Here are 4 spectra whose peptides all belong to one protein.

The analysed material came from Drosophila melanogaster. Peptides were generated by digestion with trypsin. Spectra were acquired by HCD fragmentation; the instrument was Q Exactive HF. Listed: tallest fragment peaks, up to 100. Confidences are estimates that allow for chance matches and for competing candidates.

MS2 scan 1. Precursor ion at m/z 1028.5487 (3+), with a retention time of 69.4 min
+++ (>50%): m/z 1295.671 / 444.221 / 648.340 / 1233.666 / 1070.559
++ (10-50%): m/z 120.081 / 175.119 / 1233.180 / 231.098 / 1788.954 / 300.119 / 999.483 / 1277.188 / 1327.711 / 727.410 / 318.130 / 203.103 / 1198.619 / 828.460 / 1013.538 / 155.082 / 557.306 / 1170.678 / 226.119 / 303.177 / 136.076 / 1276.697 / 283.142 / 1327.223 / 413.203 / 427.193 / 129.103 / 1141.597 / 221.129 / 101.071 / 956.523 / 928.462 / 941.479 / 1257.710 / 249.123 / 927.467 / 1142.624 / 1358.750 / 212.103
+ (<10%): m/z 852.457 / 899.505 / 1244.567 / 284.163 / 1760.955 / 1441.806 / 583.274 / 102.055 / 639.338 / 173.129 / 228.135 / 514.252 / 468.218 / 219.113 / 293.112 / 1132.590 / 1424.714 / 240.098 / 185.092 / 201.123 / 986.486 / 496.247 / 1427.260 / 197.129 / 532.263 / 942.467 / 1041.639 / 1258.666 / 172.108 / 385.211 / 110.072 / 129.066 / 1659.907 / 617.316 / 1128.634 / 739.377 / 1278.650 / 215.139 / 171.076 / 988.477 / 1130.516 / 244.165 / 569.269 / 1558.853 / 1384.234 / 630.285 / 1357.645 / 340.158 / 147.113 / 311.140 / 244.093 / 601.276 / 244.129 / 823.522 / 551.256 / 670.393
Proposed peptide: TESLTSPIFRPVIFAEPGAGGGATGLLPGDR
P(correct): 0.99
Next best: none found
Assignments: int GA-CO = 101.071; immonium E = 102.055; immonium F = 120.081; int GA = 129.066; int PG = 155.082; int SL-CO = 173.129; y1 = 175.119; int SP = 185.092; int PV = 197.129; int SL = 201.123; a2 = 203.103; int LT = 215.139; int FA = 219.113; int PGA = 226.119; b2 = 231.098; int PGAG = 283.142; b3-H2O = 300.119; b3 = 318.130; b4-H2O = 413.203; y4-NH3 = 427.193; y4 = 444.221; b5-H2O = 514.252; b5 = 532.263; y5 = 557.306; y15-H2O^2+ = 639.338; y15^2+ = 648.340; y6 = 670.393; y7 = 727.410; y17-H2O^2+ = 739.377; y8 = 828.460; y10 = 956.523; y11 = 1013.538; y12 = 1070.559; y13 = 1141.597; y14 = 1198.619; y25^2+ = 1233.180; y26^2+ = 1276.697; y26^2+ M+1 = 1277.188; y15-NH3 = 1278.650; y15 = 1295.671; y16 = 1424.714; y29^2+ = 1427.260; b13 = 1441.806; b15 = 1659.907; a16 = 1760.955; b16 = 1788.954

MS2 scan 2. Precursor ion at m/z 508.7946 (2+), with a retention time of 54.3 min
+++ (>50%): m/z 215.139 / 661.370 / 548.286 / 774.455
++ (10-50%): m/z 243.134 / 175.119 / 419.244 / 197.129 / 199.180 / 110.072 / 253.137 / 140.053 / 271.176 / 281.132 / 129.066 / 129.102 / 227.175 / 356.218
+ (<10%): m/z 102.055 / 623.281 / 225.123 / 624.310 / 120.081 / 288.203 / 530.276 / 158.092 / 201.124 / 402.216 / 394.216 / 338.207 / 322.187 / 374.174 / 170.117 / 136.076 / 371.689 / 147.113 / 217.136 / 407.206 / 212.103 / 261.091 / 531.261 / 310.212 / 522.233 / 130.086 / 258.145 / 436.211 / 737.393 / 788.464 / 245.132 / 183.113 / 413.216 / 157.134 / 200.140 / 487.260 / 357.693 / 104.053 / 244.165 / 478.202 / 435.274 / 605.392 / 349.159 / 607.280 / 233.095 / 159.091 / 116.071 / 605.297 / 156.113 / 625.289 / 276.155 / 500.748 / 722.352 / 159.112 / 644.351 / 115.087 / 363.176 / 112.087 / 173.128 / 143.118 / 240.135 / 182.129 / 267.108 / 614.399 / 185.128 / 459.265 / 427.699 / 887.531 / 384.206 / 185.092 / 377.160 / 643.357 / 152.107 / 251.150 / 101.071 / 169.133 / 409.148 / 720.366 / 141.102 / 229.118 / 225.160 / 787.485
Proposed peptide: EIIIEMIR
P(correct): 0.99
Next best: none found
Assignments: a1 = 102.055; immonium M = 104.053; immonium R-NH3 = 112.087; y1-NH3 = 158.092; y1 = 175.119; int II-CO = 199.180; a2 = 215.139; int MI-CO = 217.136; b2-H2O = 225.123; int II = 227.175; int EM-CO = 233.095; b2 = 243.134; int MI = 245.132; int EM = 261.091; y2-NH3 = 271.176; y2 = 288.203; y5-H2O^2+ = 322.187; b3-H2O = 338.207; b3 = 356.218; int IEM = 374.174; y3-NH3 = 402.216; y3 = 419.244; int IIEM = 487.260; y4-H2O = 530.276; y4-NH3 = 531.261; y4 = 548.286; y5-H2O = 643.357; y5 = 661.370; y6 = 774.455; y7 = 887.531

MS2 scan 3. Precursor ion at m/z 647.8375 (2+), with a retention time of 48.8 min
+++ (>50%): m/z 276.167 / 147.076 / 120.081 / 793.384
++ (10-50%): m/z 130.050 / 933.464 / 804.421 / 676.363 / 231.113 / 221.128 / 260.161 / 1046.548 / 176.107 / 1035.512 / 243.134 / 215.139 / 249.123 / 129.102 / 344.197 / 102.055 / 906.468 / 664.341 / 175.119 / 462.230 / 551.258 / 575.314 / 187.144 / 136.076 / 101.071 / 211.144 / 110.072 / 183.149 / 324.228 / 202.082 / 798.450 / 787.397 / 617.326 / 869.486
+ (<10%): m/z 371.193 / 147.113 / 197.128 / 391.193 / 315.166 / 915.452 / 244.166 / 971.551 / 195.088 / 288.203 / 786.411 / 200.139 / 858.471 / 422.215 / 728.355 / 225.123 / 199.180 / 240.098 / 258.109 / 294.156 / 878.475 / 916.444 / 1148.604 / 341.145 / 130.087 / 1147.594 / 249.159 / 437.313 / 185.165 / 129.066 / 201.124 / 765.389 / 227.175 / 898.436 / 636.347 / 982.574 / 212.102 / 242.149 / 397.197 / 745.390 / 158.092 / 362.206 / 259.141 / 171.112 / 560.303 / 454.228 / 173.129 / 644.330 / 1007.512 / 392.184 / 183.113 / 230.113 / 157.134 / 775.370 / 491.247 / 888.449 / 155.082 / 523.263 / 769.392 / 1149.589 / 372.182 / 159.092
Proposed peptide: FTLEQTLADTR
P(correct): 0.99
Next best: none found
Assignments: immonium Q = 101.071; immonium E = 102.055; immonium F = 120.081; y1-NH3 = 158.092; y1 = 175.119; a2 = 221.128; b2-H2O = 231.113; b2 = 249.123; y2-NH3 = 259.141; y2 = 276.167; b3-H2O = 344.197; b3 = 362.206; int LEQ = 371.193; y3 = 391.193; y4 = 462.230; b4 = 491.247; y5 = 575.314; y6 = 676.363; y7-H2O = 786.411; y7-NH3 = 787.397; y7 = 804.421; y8-H2O = 915.452; y8-NH3 = 916.444; y8 = 933.464; y9 = 1046.548; y10 = 1147.594; y10 M+1 = 1148.604

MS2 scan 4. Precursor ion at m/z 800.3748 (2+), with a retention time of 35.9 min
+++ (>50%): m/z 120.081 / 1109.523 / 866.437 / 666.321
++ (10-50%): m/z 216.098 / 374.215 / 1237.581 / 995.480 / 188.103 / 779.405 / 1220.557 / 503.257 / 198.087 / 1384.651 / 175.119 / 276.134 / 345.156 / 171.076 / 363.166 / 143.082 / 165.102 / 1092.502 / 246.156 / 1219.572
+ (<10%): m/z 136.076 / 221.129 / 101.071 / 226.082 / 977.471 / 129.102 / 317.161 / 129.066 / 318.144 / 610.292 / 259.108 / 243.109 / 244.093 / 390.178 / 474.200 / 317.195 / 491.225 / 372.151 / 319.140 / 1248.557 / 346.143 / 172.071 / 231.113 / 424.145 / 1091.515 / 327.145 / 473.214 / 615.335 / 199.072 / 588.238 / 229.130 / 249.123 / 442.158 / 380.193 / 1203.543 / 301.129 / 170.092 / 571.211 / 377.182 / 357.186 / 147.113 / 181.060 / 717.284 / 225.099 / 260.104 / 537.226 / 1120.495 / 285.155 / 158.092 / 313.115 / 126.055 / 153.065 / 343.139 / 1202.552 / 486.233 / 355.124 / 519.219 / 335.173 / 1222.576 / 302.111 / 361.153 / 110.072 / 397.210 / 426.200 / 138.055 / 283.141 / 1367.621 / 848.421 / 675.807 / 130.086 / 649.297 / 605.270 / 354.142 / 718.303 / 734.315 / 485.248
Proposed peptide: NTFQNESLYEGAAR
P(correct): 0.99
Next best: none found
Assignments: immonium Q = 101.071; immonium F = 120.081; int GA = 129.066; immonium Y = 136.076; int AA = 143.082; y1-NH3 = 158.092; y1 = 175.119; a2 = 188.103; b2-H2O = 198.087; b2-NH3 = 199.072; b2 = 216.098; int TF-CO = 221.129; int NE-H2O = 226.082; y2-NH3 = 229.130; int TF-H2O = 231.113; int QN = 243.109; int NE = 244.093; y2 = 246.156; int TF = 249.123; int FQ = 276.134; y3 = 317.195; a3 = 335.173; b3-H2O = 345.156; b3-NH3 = 346.143; int QNE-H2O = 354.142; y4-NH3 = 357.186; b3 = 363.166; int QNE = 372.151; y4 = 374.215; int TFQ = 377.182; int FQN = 390.178; b4-H2O = 473.214; b4-NH3 = 474.200; y5-H2O = 485.248; y5-NH3 = 486.233; b4 = 491.225; y5 = 503.257; int FQNE = 519.219; b5-NH3 = 588.238; b5 = 605.270; y11-H2O^2+ = 610.292; y6-NH3 = 649.297; y6 = 666.321; b6-NH3 = 717.284; b6 = 734.315; y7 = 779.405; y8-H2O = 848.421; y8 = 866.437; y9-H2O = 977.471; y9 = 995.480; y10-H2O = 1091.515; y10-NH3 = 1092.502; y10 = 1109.523; y11-H2O = 1219.572; y11-NH3 = 1220.557; y11 = 1237.581; y12-NH3 = 1367.621; y12 = 1384.651

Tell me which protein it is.
Myosin heavy chain-like, isoform B (Mhcl, Q8INC3).